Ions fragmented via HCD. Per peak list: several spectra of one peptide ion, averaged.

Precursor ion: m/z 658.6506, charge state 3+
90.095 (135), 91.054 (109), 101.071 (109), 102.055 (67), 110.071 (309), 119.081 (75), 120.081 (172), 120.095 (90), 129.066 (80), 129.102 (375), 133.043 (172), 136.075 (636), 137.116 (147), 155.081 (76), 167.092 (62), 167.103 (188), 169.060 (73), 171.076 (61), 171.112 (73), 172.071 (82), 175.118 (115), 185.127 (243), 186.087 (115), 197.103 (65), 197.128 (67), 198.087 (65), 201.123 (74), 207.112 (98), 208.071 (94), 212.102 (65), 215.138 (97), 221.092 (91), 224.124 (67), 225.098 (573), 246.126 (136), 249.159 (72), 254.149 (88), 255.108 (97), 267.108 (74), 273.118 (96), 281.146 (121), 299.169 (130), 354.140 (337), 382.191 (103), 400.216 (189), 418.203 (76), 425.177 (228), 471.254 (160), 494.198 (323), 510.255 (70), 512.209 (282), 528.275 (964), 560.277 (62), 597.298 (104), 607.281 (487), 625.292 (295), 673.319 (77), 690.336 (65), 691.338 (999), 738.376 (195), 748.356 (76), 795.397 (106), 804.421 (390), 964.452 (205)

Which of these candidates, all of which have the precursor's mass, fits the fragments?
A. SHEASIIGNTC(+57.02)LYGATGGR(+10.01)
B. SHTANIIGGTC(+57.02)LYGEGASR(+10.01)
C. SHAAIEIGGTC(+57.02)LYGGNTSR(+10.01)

SHEASIIGNTC(+57.02)LYGATGGR(+10.01), candidate A. A count of matched b and y ions gives 15 for A, 3 for B and 3 for C.

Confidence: 0.99
What each peak is:
internal GA-CO: 101.071
immonium E: 102.055
immonium H: 110.071
internal GA: 129.066
immonium C(cam): 133.043
immonium Y: 136.075
internal IG: 171.112
internal GN: 172.071
y(1): 185.127
a(2): 197.103
internal SI: 201.123
internal YG: 221.092
b(2): 225.098
internal GNT-H2O: 255.108
internal HE: 267.108
internal GNT: 273.118
y(3): 299.169
b(3): 354.140
y(4): 400.216
b(4): 425.177
y(5): 471.254
b(5)-H2O: 494.198
b(5): 512.209
y(6): 528.275
a(6): 597.298
b(6)-H2O: 607.281
b(6): 625.292
y(7): 691.338
b(7): 738.376
b(8): 795.397
y(8): 804.421
y(9): 964.452